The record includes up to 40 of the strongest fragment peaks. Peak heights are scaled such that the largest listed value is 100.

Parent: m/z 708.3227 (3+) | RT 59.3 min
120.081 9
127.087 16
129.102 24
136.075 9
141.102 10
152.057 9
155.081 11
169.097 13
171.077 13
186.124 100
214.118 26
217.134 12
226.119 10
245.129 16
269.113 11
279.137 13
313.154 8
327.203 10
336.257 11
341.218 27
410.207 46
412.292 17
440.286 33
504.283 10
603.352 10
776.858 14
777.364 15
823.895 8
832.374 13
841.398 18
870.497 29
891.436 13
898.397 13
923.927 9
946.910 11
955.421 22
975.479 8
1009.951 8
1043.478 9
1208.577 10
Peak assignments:
313.154,y2
410.207,y3
891.436,y7
1208.577,y10
776.858,y13++
898.397,y15++
955.421,y16++
214.118,b2
832.374,y14-NH3++
946.910,y16-NH3++
186.124,a2
217.134,int(PF-CO)
245.129,int(PF)
120.081,F immonium
777.364,y13++ iso1
Sequence: NVNDQTNEGIM[+15.9949]HESKPFF
Estimated probability: 90%
Could also be: none
Modifications: oxidation on M11 | Formula: C91H135N25O32S | Mass error: +1.7 ppm | Matched intensity: 49% | Backbone bonds with an ion: 7 of 17 | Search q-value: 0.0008 | Source protein: Carbamoyl-phosphate synthase [ammonia], mitochondrial (CPS1, P31327) | Protein positions: 355-372 | Precursor neutral mass: 2121.946 Da | Order taken from the database: N1-V2, D4-Q5, T6-E8, G9-M11, H12-K15

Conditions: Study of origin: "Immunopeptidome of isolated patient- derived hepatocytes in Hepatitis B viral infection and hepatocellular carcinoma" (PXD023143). The biological material was derived from Homo sapiens. Conditions of this sample: extract: HLA-I bound peptides (immunoprecipitation). The experiment did not involve protease digestion of the sample. The measurements used Orbitrap Fusion Lumos as the mass spectrometer and HCD for fragmentation.